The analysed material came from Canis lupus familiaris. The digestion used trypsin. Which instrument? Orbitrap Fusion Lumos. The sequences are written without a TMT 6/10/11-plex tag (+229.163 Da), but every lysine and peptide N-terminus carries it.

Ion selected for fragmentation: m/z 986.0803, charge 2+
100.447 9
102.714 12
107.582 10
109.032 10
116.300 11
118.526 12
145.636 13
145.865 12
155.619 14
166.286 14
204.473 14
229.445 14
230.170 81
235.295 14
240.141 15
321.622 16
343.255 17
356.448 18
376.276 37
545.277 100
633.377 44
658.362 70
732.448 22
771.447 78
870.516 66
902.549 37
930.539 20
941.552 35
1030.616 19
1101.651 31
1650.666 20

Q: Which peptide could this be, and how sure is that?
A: EADLLVAQGLVQEK
Reliability: confident, 99%

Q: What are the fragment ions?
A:
b3 545.277
intact tag 230.170
b5 771.447
b4 658.362
b6 870.516
y3 633.377
y1 376.276
y6 902.549
b7 941.552
y8 1101.651
y4 732.448
y7 1030.616

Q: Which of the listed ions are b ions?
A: b3, b4, b5, b6 and b7.